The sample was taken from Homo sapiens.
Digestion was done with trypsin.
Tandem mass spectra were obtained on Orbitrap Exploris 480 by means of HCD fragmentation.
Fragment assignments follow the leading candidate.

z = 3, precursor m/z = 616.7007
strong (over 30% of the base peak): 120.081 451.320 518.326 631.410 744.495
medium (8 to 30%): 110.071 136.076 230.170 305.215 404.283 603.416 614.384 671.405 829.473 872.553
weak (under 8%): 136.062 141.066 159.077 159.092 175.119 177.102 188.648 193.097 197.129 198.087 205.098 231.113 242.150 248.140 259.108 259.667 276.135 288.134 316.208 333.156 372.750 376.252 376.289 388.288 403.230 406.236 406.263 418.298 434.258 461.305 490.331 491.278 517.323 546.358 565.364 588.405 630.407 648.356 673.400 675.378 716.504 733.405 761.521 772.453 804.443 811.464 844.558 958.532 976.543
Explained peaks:
mz,ion
451.320,y1 +K(+304.21)
614.384,y2 +Y
671.405,y3 +G
772.453,y4 +T
829.473,y5 +G
976.543,y6 +F
404.283,b1 +(+304.21)-V
518.326,b2 +N
631.410,b3 +I
744.495,b4 +I
872.553,b5 +Q
811.464,y5-18
406.236,y5-18(2+)
958.532,y6-18
376.289,a1
490.331,a2
603.416,a3
716.504,a4
844.558,a5
141.066,internal GT-18
159.077,internal GT
177.102,internal FG-28
205.098,internal FG
242.150,internal IQ
248.140,internal QF-28
276.135,internal QF
333.156,internal QFG
120.081,imm(F)
136.076,imm(Y)
305.215,tag ion
Top candidate: (+304.21)-VNIIQFGTGYK(+304.21) (99%)
Chemical formula: C74[13C]14H140N16[15N]4O22
Mass error: +0.0 ppm
Bond coverage: 10 of 10
Source protein: Protein mono-ADP-ribosyltransferase PARP4 (PARP4, Q9UKK3)
Stretches of unproven order: none